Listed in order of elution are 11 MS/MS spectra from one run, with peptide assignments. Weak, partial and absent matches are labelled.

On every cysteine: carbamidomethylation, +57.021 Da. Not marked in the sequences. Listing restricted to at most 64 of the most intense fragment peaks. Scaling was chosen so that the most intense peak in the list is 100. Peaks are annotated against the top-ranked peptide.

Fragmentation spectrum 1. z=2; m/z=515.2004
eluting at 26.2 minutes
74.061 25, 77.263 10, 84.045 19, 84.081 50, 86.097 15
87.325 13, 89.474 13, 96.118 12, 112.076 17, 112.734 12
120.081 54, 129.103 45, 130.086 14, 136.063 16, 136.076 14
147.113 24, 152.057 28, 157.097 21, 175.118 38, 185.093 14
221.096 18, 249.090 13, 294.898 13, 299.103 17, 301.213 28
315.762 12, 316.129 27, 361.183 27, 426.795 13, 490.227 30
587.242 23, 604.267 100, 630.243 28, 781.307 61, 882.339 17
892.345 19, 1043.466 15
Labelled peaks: nothing assigned
Best match: no confident match

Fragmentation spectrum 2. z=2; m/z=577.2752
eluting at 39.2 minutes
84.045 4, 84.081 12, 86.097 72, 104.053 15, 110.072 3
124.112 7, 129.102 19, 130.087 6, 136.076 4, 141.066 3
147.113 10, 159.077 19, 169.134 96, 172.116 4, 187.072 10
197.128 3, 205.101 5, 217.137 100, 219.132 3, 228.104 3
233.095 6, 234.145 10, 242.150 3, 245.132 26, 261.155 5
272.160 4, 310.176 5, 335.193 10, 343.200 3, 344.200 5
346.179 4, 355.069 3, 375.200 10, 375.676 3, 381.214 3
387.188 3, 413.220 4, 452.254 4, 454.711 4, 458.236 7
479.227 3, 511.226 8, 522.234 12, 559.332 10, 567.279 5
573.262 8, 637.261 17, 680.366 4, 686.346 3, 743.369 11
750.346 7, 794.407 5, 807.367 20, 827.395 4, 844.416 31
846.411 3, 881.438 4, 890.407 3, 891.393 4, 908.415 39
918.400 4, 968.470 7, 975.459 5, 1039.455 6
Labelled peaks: nothing assigned
Best match: unassigned

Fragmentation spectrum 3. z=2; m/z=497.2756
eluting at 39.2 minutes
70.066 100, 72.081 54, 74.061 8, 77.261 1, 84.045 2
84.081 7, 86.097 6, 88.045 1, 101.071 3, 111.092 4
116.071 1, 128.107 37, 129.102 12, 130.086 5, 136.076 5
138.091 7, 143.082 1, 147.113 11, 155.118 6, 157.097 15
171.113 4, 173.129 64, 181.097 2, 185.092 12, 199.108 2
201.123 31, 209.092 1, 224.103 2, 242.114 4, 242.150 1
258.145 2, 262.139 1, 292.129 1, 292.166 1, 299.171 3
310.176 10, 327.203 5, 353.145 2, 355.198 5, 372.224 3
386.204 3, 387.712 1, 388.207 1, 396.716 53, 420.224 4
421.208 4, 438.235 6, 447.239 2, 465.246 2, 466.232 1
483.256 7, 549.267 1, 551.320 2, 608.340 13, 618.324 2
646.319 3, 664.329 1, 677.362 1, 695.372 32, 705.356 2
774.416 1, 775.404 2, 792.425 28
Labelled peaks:
ion	m/z
imm(P)	70.066
imm(V)	72.081
imm(T)	74.061
imm(Q-NH3)	84.045
imm(K-NH3)	84.081
imm(L/I)	86.097
imm(Q)	101.071
y(1)-H2O	129.102
y(1)-NH3	130.086
imm(Y)	136.076
y(1)	147.113
int PS-CO	157.097
int GL	171.113
a(2)	173.129
int TP-H2O	181.097
int PS	185.092
int TP	199.108
b(2)	201.123
int PSG-H2O	224.103
int PSG	242.114
int LQ	242.150
int SGL	258.145
int QY	292.129
y(2)-H2O	292.166
int GLQ	299.171
y(2)	310.176
int PSGL	355.198
int SGLQ	386.204
y(7)-H2O^2	387.712
y(7)-NH3^2	388.207
y(7)^2	396.716
y(3)-H2O	420.224
y(3)-NH3	421.208
y(3)	438.235
y(8)^2	447.239
int PSGLQ	483.256
y(4)	551.320
y(5)	608.340
int PSGLQY	646.319
y(6)-H2O	677.362
y(6)	695.372
y(7)-H2O	774.416
y(7)-NH3	775.404
y(7)	792.425
Best match: VTPSGLQYK picked at isotope +1
Conf.: highly likely, 90%
Not ruled out: none in contention

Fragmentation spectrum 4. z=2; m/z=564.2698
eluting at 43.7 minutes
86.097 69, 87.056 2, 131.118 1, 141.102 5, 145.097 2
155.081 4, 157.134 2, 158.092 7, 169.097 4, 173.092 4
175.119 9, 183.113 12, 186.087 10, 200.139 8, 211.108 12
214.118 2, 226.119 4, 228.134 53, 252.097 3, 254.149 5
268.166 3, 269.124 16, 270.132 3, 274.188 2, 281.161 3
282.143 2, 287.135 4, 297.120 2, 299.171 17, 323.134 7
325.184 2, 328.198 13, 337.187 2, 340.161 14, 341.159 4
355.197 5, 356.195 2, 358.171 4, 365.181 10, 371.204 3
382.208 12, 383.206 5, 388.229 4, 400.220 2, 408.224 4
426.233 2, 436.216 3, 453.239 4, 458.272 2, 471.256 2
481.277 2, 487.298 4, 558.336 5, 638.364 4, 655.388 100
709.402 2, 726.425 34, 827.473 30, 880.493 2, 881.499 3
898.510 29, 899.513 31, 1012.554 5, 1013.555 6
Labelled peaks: nothing assigned
Best match: no peptide assigned
Seems to contain ions of: INATAPAVNVR (2+), giving y(1) 175.119, b(2) 228.134, y(2) 274.188, b(3) 299.171, y(3) 388.229, b(4) 400.220, b(5) 471.256, y(4) 487.298, y(5) 558.336, y(6) 655.388, y(7) 726.425, y(8) 827.473, y(9) 898.510, y(10) 1012.554

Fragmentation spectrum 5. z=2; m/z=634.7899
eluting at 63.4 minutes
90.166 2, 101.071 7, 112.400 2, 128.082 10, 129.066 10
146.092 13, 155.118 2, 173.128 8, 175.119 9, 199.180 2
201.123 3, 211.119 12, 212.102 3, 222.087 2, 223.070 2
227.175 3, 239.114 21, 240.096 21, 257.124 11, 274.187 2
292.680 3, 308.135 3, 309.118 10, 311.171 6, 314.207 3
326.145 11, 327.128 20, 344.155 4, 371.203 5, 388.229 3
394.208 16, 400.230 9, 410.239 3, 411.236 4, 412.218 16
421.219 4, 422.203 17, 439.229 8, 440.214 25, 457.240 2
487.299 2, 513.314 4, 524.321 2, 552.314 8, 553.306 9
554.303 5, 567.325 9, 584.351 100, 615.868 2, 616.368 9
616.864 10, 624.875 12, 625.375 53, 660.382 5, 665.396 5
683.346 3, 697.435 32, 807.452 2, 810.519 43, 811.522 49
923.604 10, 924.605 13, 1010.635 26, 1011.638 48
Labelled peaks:
ion	m/z
y(1)	175.119
y(4)	400.230
y(5)	513.314
y(6)	660.382
y(7)	807.452
Best match: EGDCFFLPAGR
Conf.: more likely than not, 75%
Not ruled out: none in contention
Probably mixed in: QQSILIPVNVR (2+), giving b(2) 257.124, y(2) 274.187, b(3) 344.155, y(3) 388.229, b(4) 457.240, y(4) 487.299, y(5) 584.351, y(6) 697.435, y(7) 810.519, y(8) 923.604, y(9) 1010.635

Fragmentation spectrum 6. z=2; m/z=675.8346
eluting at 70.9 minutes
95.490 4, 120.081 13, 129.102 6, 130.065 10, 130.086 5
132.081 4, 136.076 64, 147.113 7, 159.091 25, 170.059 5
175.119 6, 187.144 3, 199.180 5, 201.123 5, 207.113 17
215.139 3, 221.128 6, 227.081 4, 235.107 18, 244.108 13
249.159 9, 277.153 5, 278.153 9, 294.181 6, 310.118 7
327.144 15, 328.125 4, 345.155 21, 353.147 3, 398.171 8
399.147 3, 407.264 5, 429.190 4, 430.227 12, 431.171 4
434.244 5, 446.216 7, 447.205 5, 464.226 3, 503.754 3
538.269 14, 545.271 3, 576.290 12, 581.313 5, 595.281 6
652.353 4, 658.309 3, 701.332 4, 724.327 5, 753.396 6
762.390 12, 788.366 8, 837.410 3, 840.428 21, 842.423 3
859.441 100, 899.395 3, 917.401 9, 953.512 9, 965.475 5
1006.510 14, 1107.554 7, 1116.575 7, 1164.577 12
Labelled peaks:
ion	m/z
imm(F)	120.081
y(1)-H2O	129.102
y(1)-NH3	130.086
imm(Y)	136.076
y(1)	147.113
a(2)	207.113
b(2)	235.107
y(2)	278.153
b(3)	398.171
y(4)	434.244
y(5)	581.313
y(6)	652.353
y(7)	753.396
y(8)	840.428
y(9)	953.512
y(10)	1116.575
Best match: YAYLSTAFGVMK
Conf.: highly likely, 90%
Not ruled out: none in contention
Probably mixed in: WGTFPSVSAGWR (2+), giving y(1) 175.119, b(2) 244.108, b(3) 345.155, y(5) 576.290, y(7) 762.390, y(8) 859.441, y(9) 1006.510, y(10) 1107.554, y(11) 1164.577

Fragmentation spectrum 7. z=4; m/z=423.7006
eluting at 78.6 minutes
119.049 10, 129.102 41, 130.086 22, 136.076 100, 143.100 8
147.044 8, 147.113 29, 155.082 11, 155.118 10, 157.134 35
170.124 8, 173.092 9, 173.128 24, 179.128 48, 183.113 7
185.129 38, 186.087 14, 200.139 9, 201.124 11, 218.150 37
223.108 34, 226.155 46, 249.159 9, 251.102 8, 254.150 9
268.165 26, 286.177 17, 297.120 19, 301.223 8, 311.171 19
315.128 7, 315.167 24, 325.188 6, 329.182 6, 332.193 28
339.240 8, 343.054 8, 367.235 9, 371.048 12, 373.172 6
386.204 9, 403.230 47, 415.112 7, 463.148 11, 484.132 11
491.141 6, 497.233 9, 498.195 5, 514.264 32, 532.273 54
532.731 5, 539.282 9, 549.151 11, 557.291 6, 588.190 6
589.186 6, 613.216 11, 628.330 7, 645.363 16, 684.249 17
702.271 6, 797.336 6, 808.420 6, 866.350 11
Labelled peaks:
ion	m/z
y(1)-H2O	129.102
y(1)-NH3	130.086
y(1)	147.113
a(2)	173.092
b(3)-H2O	311.171
b(3)	329.182
b(5)-H2O	539.282
b(5)	557.291
Best match: EAKDILANESDPDM(+15.99)K
Conf.: less likely, 25%
Not ruled out: none in contention

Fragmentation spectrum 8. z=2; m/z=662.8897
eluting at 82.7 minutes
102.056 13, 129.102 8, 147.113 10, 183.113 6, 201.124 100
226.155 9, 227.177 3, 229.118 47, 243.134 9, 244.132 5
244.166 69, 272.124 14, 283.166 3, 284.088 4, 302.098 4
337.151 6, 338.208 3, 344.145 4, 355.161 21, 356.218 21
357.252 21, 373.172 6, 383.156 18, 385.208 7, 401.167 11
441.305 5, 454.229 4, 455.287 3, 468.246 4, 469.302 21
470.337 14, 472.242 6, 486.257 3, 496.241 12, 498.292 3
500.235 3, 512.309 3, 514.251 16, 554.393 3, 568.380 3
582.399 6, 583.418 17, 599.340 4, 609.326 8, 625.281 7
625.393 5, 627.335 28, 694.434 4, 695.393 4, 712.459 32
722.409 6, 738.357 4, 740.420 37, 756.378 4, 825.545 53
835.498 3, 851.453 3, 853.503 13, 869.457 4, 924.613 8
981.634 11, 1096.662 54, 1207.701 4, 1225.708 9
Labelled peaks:
ion	m/z
a(1)	102.056
y(1)-H2O	129.102
y(1)	147.113
y(2)-H2O	226.155
b(2)	243.134
y(2)	244.166
b(3)-H2O	338.208
b(3)	356.218
y(3)	357.252
Best match: ELIDEILAALPK
Conf.: less likely, 25%
Not ruled out: none in contention
Probably mixed in: VENGVLEILLPK (2+), giving b(2) 229.118, y(4) 470.337, y(5) 583.418, y(6) 712.459, y(7) 825.545, y(8) 924.613, y(9) 981.634

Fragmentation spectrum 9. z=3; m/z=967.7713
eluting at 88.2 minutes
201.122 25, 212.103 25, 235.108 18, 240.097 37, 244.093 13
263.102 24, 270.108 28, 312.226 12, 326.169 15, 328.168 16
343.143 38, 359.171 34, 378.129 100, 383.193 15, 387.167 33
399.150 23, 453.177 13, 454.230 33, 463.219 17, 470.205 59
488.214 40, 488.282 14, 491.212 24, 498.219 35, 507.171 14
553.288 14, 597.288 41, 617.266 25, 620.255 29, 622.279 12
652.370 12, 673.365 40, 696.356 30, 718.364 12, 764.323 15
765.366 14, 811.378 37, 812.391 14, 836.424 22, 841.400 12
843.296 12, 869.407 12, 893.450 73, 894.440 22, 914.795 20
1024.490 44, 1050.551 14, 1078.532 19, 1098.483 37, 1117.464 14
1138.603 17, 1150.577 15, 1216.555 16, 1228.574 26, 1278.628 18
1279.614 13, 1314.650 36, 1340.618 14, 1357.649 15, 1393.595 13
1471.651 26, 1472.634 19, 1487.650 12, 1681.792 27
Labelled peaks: nothing assigned
Best match: unidentified

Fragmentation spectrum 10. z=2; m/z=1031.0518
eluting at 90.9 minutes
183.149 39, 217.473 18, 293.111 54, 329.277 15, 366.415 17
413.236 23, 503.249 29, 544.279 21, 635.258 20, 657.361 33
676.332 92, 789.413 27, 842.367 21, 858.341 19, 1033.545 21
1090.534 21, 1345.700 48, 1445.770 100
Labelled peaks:
ion	m/z
b(2)	293.111
int IPTT	413.236
b(4)	503.249
int PTTLM	544.279
int PTTLMI	657.361
y(6)	676.332
y(7)	789.413
y(9)	1033.545
y(13)	1445.770
Best match: YELPIPTTLMIIPVDSMK
Conf.: highly likely, 90%
Not ruled out: none in contention

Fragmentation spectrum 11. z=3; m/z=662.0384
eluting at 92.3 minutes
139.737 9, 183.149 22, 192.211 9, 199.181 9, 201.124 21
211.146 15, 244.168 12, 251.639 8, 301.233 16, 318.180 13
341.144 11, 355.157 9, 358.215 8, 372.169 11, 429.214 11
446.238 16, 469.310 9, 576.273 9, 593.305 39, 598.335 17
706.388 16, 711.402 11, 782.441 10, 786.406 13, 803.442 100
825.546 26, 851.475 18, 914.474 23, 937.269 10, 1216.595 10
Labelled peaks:
ion	m/z
int PI-CO	183.149
a(2)	199.181
int SL	201.124
int PI	211.146
y(3)	318.180
int PIF	358.215
int WNA	372.169
y(4)-NH3	429.214
y(4)	446.238
y(5)-NH3	576.273
y(5)	593.305
b(5)	598.335
y(6)	706.388
y(7)	803.442
b(8)-H2O	851.475
y(8)-NH3	914.474
Best match: LLWNAIASLAQPIFQNGK
Conf.: highly likely, 90%
Not ruled out: none in contention

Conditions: Organism: Segatella baroniae B14. Protein extraction, SDS-PAGE, in-gel tryptic digest, STAGE tips; nano-LC (C18, 110 min gradient) on Q Exactive HF-X, label-free quantification with MaxQuant. Sample conditions: strain: B14; material: cells; medium: M2-B. Digestion enzyme: trypsin. Fragmentation was carried out by HCD.